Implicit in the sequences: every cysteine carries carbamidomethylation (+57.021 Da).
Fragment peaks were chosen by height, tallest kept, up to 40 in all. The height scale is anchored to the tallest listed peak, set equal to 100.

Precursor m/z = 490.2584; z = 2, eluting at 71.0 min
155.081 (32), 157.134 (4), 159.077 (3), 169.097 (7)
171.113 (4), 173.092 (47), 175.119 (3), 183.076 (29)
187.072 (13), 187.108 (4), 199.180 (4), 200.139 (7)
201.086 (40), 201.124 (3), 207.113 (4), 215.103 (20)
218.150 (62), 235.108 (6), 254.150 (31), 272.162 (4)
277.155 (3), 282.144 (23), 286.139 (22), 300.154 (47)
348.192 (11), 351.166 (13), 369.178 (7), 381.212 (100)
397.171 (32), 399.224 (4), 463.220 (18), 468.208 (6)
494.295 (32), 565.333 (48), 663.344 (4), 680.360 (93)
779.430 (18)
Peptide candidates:
1. EAVDAIYAK - 99%
Modifications: none
Chemical formula: C44H70N10O15
Calculated mass: 978.5022 Da
Precursor mass error: +0.0 ppm
Intensity explained: 87%
Backbone bonds with an ion: 6 of 8
Observed mass: 978.502 Da
Marked peaks:
155.081 (32) none, 157.134 (4) none, 159.077 (3) DA-CO internal, 169.097 (7) none
171.113 (4) AV internal, 173.092 (47) a2, 175.119 (3) none, 183.076 (29) b2-H2O
187.072 (13) DA internal, 187.108 (4) VD-CO internal, 199.180 (4) none, 200.139 (7) y2-H2O
201.086 (40) b2, 201.124 (3) y2-NH3, 207.113 (4) YA-CO internal, 215.103 (20) VD internal
218.150 (62) y2, 235.108 (6) YA internal, 254.150 (31) none, 272.162 (4) a3
277.155 (3) IY internal, 282.144 (23) b3-H2O, 286.139 (22) AVD internal, 300.154 (47) b3
348.192 (11) AIY internal, 351.166 (13) none, 369.178 (7) none, 381.212 (100) y3
397.171 (32) b4-H2O, 399.224 (4) VDAI internal, 463.220 (18) DAIY internal, 468.208 (6) b5-H2O
494.295 (32) y4, 565.333 (48) y5, 663.344 (4) none, 680.360 (93) y6
779.430 (18) y7

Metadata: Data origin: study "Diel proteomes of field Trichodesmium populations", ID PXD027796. The sample: organism: Trichodesmium; material: colonies of mixed morphology; setting: open ocean surface, subtropical Atlantic; extract: SDS protein extract, tryptic digest. Digestion protease: trypsin. Data acquired on Q Exactive HF.